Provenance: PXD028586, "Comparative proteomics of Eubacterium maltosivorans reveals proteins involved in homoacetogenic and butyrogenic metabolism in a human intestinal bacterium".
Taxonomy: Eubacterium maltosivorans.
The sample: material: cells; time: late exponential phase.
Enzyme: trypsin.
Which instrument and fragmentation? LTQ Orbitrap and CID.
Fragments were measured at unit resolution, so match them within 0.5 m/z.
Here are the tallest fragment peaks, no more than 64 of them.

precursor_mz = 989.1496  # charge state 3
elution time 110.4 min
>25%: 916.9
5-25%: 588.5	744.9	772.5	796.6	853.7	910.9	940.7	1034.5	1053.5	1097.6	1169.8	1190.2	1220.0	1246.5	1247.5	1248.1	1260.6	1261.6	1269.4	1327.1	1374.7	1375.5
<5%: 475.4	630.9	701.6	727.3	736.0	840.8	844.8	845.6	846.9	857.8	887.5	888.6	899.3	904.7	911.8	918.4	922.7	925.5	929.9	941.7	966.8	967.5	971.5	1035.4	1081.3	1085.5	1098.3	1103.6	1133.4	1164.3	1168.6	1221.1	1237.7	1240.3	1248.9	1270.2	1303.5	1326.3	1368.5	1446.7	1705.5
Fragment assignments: y11(2+) at 630.9, y7 at 772.5, b14(2+) at 796.6, b15(2+) at 853.7, y8 at 887.5, y24(3+) at 916.9, b10 at 1085.5, b19(2+) at 1097.6, y19(2+) at 1103.6, y21(2+) at 1220.0, b22(2+) at 1246.5, y11 at 1260.6, y11 iso1 at 1261.6, y22(2+) at 1269.4, y12 at 1374.7, y12 iso1 at 1375.5
Suggested sequence: FAPIVTMTHSSKYQNPEFDALLNEGR (secure)
PTMs: none | Explained intensity: 54% | Cleavages seen: 10 of 25 | Protein match: ABC transporter substrate-binding protein (CPZ25_008150, A0A4P9C9G0) | Protein positions: 440-465 | Protein's organism: Eubacterium maltosivorans | Measured neutral mass: 2964.427 Da | Order not shown by the fragments: F1-A2, P3-I4, T6-M7, T8-S10, S11-Q14, P16-F18, A20-L22, N23-R26